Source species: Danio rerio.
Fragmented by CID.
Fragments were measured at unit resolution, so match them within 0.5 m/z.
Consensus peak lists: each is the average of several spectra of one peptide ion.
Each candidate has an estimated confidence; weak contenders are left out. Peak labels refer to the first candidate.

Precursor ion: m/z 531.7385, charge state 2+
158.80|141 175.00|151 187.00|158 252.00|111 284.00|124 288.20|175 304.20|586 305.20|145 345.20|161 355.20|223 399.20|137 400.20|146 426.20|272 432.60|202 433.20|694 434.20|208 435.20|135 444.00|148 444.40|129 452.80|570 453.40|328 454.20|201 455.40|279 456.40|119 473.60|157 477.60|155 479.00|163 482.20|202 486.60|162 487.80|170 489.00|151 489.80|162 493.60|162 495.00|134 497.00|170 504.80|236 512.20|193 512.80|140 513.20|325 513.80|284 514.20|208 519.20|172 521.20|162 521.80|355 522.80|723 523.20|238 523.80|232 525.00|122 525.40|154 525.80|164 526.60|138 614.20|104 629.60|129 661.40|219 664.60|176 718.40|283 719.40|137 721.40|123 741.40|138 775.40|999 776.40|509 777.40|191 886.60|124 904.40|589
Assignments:
mz,ion
288.20,b3
304.20,y2
345.20,b4
433.20,y3
434.20,y3 isotope
452.80,y8²⁺
513.20,b6-H2O
522.80,precursor-H2O²⁺
661.40,y5
718.40,y6
719.40,y6 isotope
741.40,b8-H2O
775.40,y7
776.40,y7 isotope
904.40,y8
Likeliest peptide: SAEGGEVEER
Certainty: confident, 99%
Mods: none
Explained intensity: 42%
Order not fixed by the main ion series: S1-A2, E6-V7, E9-R10